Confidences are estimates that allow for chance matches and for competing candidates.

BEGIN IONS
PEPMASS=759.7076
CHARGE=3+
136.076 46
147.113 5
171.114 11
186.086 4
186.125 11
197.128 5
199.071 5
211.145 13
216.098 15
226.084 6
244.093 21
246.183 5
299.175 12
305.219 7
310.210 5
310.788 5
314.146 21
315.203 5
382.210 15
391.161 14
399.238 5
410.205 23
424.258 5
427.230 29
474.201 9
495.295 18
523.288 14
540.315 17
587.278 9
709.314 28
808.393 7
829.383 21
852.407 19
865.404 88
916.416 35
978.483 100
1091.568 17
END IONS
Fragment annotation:
y1: 147.11
y2: 246.18
y7: 829.38
y8: 916.42
b2: 244.09
b3: 391.16
b2-H2O: 226.08
b4-H2O: 474.20
b5-H2O: 587.28
a2: 216.10
immonium Y: 136.08
Candidate: NEFTLPLVAYNVSGEYSM[+15.9949]VK (90%)
PTMs: oxidation on M18; Theoretical neutral mass: 2276.1035 Da; Share of listed intensity explained: 28%; Backbone bonds with an ion: 6 of 19; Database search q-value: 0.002; Organism: Bacillus subtilis; Precursor neutral mass: 2276.101 Da

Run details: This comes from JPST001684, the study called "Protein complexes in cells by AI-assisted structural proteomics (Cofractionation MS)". The sample comes from Bacillus subtilis subsp. subtilis str. 168. B. subtilis 168 cells crosslinked in cell with DSSO or untreated, lysed, native size-exclusion co-fractionation, trypsin digestion, C18 cleanup; label-free LC-MS/MS on Q Exactive HF with Ultimate 3000, 90 min gradient; MaxQuant peak lists. Sample details: strain: 168. Proteolysis was carried out with trypsin.